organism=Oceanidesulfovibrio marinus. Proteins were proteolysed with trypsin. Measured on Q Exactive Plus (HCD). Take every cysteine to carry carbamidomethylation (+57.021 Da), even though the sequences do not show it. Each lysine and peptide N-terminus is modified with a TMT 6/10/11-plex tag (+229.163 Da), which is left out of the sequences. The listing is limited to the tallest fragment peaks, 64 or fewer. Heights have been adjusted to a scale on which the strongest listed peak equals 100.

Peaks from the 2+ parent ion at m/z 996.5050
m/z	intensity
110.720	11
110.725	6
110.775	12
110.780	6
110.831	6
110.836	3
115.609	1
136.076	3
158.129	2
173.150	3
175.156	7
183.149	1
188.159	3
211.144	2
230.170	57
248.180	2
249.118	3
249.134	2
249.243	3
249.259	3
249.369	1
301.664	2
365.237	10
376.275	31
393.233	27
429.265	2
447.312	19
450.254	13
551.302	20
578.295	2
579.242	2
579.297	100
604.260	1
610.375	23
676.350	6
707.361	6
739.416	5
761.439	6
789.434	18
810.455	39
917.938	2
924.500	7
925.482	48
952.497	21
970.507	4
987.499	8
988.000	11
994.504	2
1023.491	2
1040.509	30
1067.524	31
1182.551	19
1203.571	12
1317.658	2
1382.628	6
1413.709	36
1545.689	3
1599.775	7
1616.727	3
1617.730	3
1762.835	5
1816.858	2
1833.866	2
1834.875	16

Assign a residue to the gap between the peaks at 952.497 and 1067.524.
It works out to 115.027, which fits asparagine (N) with deamidation (residue mass 115.027).

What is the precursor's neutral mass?
1990.995 Da = 2 × (m/z − 1.00728).

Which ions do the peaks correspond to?
y1+: 376.275
y2+: 447.312
y3+: 610.375
y4+: 739.416
y5+: 810.455
y6+: 925.482
y7+: 1040.509
y8+: 1203.571
y10+: 1413.709
y10++: 707.361
y12+: 1599.775
b1+: 393.233
b2+: 450.254
b3+: 579.297
b4+: 676.350
b5+: 789.434
b6+: 952.497
b7+: 1067.524
b8+: 1182.551
b10+: 1382.628
b11+: 1545.689
b12+: 1616.727
y7-NH3+: 1023.491
a1+: 365.237
a3+: 551.302
a5+: 761.439
a6+: 924.500
precursor-H2O++: 987.499
internal PL-CO: 183.149
internal PL: 211.144
internal PLYN[Deamidated]D: 604.260
Y immonium: 136.076
intact tag: 230.170
precursor-H2O++ isotope: 988.000
b12+ isotope: 1617.730

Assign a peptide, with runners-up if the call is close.
YGEPLYN[Deamidated]DAEYAK (firm, 99%)

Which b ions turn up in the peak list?
b1, b2, b3, b4, b5, b6, b7, b8, b10, b11 and b12.

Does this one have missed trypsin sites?
Zero missed sites.